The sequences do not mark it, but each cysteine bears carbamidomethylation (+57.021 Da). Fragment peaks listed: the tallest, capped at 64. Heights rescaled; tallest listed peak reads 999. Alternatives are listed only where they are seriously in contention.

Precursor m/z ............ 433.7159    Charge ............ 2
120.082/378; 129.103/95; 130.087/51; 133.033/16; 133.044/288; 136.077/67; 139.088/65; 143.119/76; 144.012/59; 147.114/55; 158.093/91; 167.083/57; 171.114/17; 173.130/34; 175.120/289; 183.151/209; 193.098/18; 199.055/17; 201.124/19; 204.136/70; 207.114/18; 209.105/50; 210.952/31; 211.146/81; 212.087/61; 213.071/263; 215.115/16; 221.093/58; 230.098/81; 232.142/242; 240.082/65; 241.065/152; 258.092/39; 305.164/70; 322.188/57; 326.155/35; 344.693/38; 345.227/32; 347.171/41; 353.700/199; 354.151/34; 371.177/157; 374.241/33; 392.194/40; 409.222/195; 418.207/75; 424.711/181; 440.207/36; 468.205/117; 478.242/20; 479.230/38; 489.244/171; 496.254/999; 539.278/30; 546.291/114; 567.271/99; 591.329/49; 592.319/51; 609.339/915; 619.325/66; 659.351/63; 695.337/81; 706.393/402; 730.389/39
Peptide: CPLSSFR
How sure: confident
Molecular formula: C37H59N11O11S
Calculated monoisotopic mass: 865.4116 Da
Mass error: +6.5 ppm
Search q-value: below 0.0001
Stretches of unproven order: none
Fragment ions:
120.082/378 "F immonium"; 129.103/95 "n/a"; 130.087/51 "n/a"; 133.033/16 "n/a"; 133.044/288 "a1"; 136.077/67 "n/a"; 139.088/65 "n/a"; 143.119/76 "n/a"; 144.012/59 "n/a"; 147.114/55 "n/a"; 158.093/91 "y1-NH3"; 167.083/57 "n/a"; 171.114/17 "n/a"; 173.130/34 "int(LS-CO)"; 175.120/289 "y1"; 183.151/209 "int(PL-CO)"; 193.098/18 "n/a"; 199.055/17 "n/a"; 201.124/19 "int(LS)"; 204.136/70 "n/a"; 207.114/18 "n/a"; 209.105/50 "n/a"; 210.952/31 "n/a"; 211.146/81 "int(PL)"; 212.087/61 "n/a"; 213.071/263 "n/a"; 215.115/16 "n/a"; 221.093/58 "n/a"; 230.098/81 "a2"; 232.142/242 "n/a"; 240.082/65 "b2-H2O"; 241.065/152 "n/a"; 258.092/39 "b2"; 305.164/70 "y2-NH3"; 322.188/57 "y2"; 326.155/35 "n/a"; 344.693/38 "y6-H2O^2"; 345.227/32 "n/a"; 347.171/41 "n/a"; 353.700/199 "y6^2"; 354.151/34 "n/a"; 371.177/157 "b3"; 374.241/33 "n/a"; 392.194/40 "y3-NH3"; 409.222/195 "y3"; 418.207/75 "n/a"; 424.711/181 "precursor-H2O^2"; 440.207/36 "n/a"; 468.205/117 "n/a"; 478.242/20 "y4-H2O"; 479.230/38 "y4-NH3"; 489.244/171 "n/a"; 496.254/999 "y4"; 539.278/30 "n/a"; 546.291/114 "n/a"; 567.271/99 "n/a"; 591.329/49 "y5-H2O"; 592.319/51 "n/a"; 609.339/915 "y5"; 619.325/66 "n/a"; 659.351/63 "n/a"; 695.337/81 "n/a"; 706.393/402 "y6"; 730.389/39 "n/a"

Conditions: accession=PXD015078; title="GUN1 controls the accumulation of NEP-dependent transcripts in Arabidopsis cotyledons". Sample origin: Arabidopsis thaliana. The digest was prepared with trypsin. Acquired on Q Exactive.